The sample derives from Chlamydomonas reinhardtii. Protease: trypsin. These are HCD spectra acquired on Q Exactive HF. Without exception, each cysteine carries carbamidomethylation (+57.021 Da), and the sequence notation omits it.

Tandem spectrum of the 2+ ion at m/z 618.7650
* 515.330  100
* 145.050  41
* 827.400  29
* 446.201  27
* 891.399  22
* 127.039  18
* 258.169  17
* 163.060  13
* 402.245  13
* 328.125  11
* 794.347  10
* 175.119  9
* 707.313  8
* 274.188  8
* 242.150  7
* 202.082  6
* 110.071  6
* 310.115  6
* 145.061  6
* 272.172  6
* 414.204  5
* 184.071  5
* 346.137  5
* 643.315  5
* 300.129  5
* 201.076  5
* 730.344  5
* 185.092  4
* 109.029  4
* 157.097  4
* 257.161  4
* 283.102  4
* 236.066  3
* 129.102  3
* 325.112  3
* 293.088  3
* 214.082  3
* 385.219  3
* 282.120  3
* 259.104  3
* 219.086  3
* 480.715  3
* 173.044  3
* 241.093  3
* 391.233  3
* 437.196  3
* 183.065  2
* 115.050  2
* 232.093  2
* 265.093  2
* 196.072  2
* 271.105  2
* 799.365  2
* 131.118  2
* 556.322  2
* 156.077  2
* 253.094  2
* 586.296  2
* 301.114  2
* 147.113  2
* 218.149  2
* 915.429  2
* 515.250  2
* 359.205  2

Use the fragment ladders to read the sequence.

Precursor neutral mass is 1235.515 Da (m/z 618.7650, charge state 2+).

Beginning at water plus a proton (19.018), read the y ions from the C-terminus:
y1 175.119: +156.101 = R
y2 272.172: +97.053 = P
y3 359.205: +87.033 = S
y(n) 707.313: +348.108 = a gap (residues unknown)
y(n) 794.347: +87.034 = S
y(n) 891.399: +97.052 = P
Remainder from the last y ion to MH+: 345.12 = a gap (residues unknown)

The b series goes from the N-terminus, and its starting value is a proton (1.007):
b(n) 115.050: +114.043 = maybe N, or G + G
b(n) 202.082: +87.032 = S
b(n) 259.104: +57.022 = G
b(n) 346.137: +87.033 = S

Sequence with mass gaps: [114.043 Da]SGSPS[348.108 Da]SPR.

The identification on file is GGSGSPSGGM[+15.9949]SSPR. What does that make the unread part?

GG weighs 114.043, for the gap of 114.043.
GGM[+15.9949]S weighs 348.110, for the gap of 348.108.
The whole peptide comes to 1235.520 Da, against 1235.515 measured.

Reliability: fairly high, 90%
Matched peaks:
115.050 → b2+
175.119 → y1+
184.071 → b3-H2O+
202.082 → b3+
214.082 → internal-SGS-H2O
232.093 → internal-SGS
241.093 → b4-H2O+
259.104 → b4+
272.172 → y2+
328.125 → b5-H2O+
346.137 → b5+
359.205 → y3+
414.204 → y9-CH4SO++
437.196 → y9-H2O++
446.201 → y9++
480.715 → y10-H2O++
586.296 → y6-CH4SO+
643.315 → y7-CH4SO+
707.313 → y7+
730.344 → y8-CH4SO+
794.347 → y8+
827.400 → y9-CH4SO+
891.399 → y9+